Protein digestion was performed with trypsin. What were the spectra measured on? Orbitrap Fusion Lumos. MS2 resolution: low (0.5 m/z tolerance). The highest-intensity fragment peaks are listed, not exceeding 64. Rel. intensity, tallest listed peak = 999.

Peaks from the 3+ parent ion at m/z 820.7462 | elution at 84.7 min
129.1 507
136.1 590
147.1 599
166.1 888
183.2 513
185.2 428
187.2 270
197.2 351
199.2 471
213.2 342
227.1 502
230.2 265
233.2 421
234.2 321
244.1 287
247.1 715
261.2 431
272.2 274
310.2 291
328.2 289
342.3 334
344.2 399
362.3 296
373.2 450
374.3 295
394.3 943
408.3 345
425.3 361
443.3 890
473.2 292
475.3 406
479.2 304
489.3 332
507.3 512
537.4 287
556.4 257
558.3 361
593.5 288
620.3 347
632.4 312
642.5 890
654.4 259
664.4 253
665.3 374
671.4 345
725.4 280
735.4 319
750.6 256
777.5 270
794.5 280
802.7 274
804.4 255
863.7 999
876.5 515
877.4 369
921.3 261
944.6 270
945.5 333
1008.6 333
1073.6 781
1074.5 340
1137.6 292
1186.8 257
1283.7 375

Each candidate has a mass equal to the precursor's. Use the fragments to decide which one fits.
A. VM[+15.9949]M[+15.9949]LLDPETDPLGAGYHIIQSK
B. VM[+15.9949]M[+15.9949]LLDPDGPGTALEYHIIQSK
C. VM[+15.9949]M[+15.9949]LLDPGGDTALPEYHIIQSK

A.

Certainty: 0.99
Ions assigned:
  147.1 y1 +K
  234.2 y2 +S
  362.3 y3 +Q
  475.3 y4 +I
  725.4 y6 +HI
  945.5 y8 +GY
  473.2 y8^2+
  1073.6 y10 +GA
  537.4 y10^2+
  1186.8 y11 +L
  1283.7 y12 +P
  642.5 y12^2+
  750.6 y14^2+ +TD
  863.7 y16^2+ +PE
  921.3 y17^2+ +D
  247.1 b2 +VM[+15.9949]
  394.3 b3 +M[+15.9949]
  507.3 b4 +L
  620.3 b5 +L
  735.4 b6 +D
  129.1 y1-18
  804.4 a7
  136.1 immonium Y
  1074.5 y10 iso1